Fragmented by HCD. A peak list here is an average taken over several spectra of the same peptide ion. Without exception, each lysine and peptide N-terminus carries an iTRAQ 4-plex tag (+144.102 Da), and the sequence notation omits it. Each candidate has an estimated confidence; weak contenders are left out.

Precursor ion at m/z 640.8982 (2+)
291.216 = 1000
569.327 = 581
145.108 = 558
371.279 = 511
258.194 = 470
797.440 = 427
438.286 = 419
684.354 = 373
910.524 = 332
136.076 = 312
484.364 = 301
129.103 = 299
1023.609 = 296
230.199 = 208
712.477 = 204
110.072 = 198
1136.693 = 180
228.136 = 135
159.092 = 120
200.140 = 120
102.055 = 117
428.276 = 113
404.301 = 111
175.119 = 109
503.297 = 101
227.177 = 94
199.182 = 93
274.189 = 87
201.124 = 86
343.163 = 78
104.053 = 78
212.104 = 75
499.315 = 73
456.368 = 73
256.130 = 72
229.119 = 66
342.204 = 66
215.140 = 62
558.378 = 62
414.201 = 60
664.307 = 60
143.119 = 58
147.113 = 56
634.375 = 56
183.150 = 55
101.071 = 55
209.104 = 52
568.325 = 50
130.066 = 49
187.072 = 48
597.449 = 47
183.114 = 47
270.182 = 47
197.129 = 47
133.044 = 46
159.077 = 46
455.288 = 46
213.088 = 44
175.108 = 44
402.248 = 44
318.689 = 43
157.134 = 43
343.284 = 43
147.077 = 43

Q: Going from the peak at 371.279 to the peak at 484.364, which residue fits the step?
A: The two peaks differ by 113.085; this matches leucine or isoleucine (L/I), residue mass 113.084.

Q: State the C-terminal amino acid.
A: Lysine (K).

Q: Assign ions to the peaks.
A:
mz,ion
291.22,y1 +K
438.29,y2 +F
569.33,y3 +M
684.35,y4 +D
797.44,y5 +L
910.52,y6 +I
1023.61,y7 +I
258.19,b1 +I
371.28,b2 +I
484.36,b3 +I
597.45,b4 +L
712.48,b5 +D
274.19,y1-NH3
230.20,a1
343.28,a2
456.37,a3
199.18,int II-CO
201.12,int LD-CO
227.18,int II
229.12,int LD
342.20,int ILD
455.29,int IILD
104.05,imm(M)
145.11,cleaved tag

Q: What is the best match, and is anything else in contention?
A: IIILDMFK 99%

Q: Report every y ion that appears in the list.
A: y1, y2, y3, y4, y5, y6 and y7.

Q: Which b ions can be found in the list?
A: b1, b2, b3, b4 and b5.